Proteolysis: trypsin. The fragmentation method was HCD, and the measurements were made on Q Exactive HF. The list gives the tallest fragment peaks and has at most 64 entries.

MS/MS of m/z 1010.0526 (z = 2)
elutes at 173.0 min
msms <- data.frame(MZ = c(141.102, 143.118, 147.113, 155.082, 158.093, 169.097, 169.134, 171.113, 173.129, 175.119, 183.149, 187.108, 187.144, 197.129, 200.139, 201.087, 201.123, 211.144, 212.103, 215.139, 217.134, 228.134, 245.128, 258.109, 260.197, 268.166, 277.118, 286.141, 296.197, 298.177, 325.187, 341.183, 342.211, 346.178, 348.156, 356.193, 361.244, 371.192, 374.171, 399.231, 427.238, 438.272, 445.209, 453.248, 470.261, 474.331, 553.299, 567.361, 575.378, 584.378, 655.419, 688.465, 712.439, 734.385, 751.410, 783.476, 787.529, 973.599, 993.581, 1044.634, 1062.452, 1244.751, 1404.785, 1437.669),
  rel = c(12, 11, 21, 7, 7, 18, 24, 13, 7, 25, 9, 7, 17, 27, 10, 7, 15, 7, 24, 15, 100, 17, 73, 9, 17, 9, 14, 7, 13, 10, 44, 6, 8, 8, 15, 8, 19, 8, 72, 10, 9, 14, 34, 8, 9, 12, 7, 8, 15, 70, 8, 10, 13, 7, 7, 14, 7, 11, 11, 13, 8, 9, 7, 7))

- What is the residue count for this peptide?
  19 amino acid residues.

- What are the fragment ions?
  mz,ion
143.12,a2
147.11,y1
171.11,b2
260.20,y2
268.17,b3
361.24,y3
474.33,y4
575.38,y5
688.47,y6
787.53,y7
973.60,y9
1044.63,y10
1244.75,y12
1404.79,y13

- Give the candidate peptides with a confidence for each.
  {"VAPFEAC[Carbamidomethyl]SLAADVLTLTLK": 0.99}

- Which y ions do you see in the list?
  y1, y2, y3, y4, y5, y6, y7, y9, y10, y12 and y13.

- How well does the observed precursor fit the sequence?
  We calculate m/z 1010.0452, so the error is +7.3 ppm.